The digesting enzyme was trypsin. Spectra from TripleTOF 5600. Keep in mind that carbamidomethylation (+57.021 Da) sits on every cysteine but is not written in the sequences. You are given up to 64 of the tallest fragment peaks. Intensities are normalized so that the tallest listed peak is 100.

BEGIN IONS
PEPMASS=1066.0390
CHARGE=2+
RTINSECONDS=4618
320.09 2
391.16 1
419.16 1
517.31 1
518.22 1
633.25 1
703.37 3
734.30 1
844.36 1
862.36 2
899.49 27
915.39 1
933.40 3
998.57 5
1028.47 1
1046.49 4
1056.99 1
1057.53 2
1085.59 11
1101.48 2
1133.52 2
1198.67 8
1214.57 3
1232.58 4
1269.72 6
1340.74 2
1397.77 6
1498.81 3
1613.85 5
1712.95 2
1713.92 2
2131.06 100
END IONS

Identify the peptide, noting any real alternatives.
GM[Oxidation]DVVDTGAALSVPVGEATLGR
Probability: 99%

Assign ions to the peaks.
{"b3": 320.09, "a4": 391.16, "b4": 419.16, "y5": 517.31, "b5": 518.22, "b6": 633.25, "y7": 703.37, "b7": 734.30, "b9-H2O": 844.36, "b9": 862.36, "y9": 899.49, "b10-H2O": 915.39, "b10": 933.40, "y10": 998.57, "b11-H2O": 1028.47, "b11": 1046.49, "prec-NH3^2+": 1057.53, "y11": 1085.59, "b12": 1133.52, "y12": 1198.67, "b13-H2O": 1214.57, "b13": 1232.58, "y13": 1269.72, "y14": 1340.74, "y15": 1397.77, "y16": 1498.81, "y17": 1613.85, "y18": 1712.95}

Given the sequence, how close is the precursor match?
Using the theoretical m/z of 1066.0386, one obtains an error of +0.4 ppm.

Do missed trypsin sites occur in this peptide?
Missed sites: 0.